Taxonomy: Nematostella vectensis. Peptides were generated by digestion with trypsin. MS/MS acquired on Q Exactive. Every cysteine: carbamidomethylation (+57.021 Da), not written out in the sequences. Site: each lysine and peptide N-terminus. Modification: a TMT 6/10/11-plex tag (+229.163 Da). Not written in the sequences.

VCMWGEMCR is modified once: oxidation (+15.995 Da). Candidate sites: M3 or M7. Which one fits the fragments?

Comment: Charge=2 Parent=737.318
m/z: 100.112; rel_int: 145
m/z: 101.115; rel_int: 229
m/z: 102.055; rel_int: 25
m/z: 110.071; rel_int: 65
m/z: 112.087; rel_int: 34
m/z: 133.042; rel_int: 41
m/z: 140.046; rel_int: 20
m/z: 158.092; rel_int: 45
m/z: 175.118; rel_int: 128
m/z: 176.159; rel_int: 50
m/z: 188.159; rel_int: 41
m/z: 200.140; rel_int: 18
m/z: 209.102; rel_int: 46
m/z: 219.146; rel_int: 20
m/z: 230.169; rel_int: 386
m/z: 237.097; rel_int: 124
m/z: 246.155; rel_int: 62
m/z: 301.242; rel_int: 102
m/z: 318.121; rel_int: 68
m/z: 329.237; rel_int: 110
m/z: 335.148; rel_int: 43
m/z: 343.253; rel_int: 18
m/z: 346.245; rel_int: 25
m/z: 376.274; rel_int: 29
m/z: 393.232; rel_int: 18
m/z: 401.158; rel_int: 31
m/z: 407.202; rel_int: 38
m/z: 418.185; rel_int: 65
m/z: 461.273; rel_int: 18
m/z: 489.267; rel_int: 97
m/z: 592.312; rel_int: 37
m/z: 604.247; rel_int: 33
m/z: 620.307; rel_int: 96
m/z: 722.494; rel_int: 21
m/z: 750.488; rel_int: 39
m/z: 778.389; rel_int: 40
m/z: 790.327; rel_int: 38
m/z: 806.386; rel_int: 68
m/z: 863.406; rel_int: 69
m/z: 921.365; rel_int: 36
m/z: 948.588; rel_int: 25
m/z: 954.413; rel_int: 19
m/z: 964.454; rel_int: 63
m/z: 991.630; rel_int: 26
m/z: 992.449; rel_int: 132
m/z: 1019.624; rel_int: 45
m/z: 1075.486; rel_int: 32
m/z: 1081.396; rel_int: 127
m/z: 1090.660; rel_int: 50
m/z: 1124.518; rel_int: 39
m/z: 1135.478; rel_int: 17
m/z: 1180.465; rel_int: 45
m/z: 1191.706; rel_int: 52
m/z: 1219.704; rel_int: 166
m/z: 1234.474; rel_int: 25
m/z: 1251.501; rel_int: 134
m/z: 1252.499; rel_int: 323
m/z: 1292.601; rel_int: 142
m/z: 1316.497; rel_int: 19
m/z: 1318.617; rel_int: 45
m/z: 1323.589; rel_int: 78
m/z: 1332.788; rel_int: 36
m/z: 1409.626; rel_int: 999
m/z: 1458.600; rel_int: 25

Fits M7, not M3: b3 at 620.307, b5 at 863.406 and b6 at 992.449. Modification site M7, peptide VCMWGEM(ox)CR.

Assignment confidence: 99%
Labelled peaks: 175.118 = y1 | 335.148 = y2 | 329.237 = b1 | 489.267 = b2 | 620.307 = b3 | 806.386 = b4 | 863.406 = b5 | 992.449 = b6 | 158.092 = y1-NH3 | 318.121 = y2-NH3 | 418.185 = y3-CH4SO | 604.247 = y5-CH4SO | 790.327 = y6-CH4SO | 921.365 = y7-CH4SO | 1081.396 = y8-CH4SO | 1075.486 = b7-CH4SO | 301.242 = a1 | 461.273 = a2 | 592.312 = a3 | 778.389 = a4 | 964.454 = a6 | 102.055 = immonium E | 112.087 = immonium R-NH3 | 133.042 = immonium C(cam) | 230.169 = cleaved tag